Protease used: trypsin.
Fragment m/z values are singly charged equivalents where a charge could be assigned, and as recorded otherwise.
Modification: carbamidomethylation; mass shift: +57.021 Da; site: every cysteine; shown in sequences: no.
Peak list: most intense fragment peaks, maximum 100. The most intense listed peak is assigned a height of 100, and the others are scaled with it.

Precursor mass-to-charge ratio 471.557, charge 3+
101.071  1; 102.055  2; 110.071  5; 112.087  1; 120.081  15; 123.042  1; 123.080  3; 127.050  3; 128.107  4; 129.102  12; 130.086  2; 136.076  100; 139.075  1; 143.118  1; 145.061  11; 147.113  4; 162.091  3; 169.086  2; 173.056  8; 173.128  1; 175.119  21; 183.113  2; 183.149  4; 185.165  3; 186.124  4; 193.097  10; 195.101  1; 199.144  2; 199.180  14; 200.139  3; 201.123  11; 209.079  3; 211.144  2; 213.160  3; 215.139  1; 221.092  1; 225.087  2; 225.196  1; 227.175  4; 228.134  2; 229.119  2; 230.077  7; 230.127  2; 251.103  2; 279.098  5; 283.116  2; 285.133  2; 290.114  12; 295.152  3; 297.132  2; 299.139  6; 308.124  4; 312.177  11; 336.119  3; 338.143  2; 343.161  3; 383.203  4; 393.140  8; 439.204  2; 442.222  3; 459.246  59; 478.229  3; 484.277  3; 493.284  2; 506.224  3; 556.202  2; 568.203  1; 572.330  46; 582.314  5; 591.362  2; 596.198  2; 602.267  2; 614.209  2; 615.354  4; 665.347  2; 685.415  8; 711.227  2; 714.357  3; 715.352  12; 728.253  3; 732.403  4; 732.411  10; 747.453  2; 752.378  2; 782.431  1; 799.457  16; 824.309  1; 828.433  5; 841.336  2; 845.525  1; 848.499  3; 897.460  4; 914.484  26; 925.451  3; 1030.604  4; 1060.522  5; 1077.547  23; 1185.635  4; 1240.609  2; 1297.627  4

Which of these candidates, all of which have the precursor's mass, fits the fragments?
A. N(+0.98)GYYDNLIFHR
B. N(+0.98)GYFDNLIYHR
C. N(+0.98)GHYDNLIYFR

It is A, N(+0.98)GYYDNLIFHR. Tally of matched b and y ions: 16 for A, 7 for B and 4 for C.

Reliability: near certain
Annotation: {"175.12": "y1", "312.18": "y2", "459.25": "y3", "230.13": "y3^2", "572.33": "y4", "685.42": "y5", "799.46": "y6", "914.48": "y7", "1077.55": "y8", "1240.61": "y9", "1297.63": "y10", "173.06": "b2", "336.12": "b3", "614.21": "b5", "728.25": "b6", "841.34": "b7", "295.15": "y2-NH3", "442.22": "y3-NH3", "782.43": "y6-NH3", "897.46": "y7-NH3", "1060.52": "y8-NH3", "596.20": "b5-H2O", "711.23": "b6-NH3", "824.31": "b7-NH3", "145.06": "a2", "308.12": "a3", "193.10": "internal GY-CO", "199.18": "internal LI-CO", "200.14": "internal NL-CO", "221.09": "internal GY", "227.18": "internal LI", "228.13": "internal NL", "230.08": "internal DN", "251.10": "internal YD-CO", "279.10": "internal YD", "285.13": "internal FH", "343.16": "internal DNL", "393.14": "internal YDN", "506.22": "internal YDNL", "556.20": "internal YYDN", "110.07": "imm H", "112.09": "imm R-NH3", "120.08": "imm F", "136.08": "imm Y"}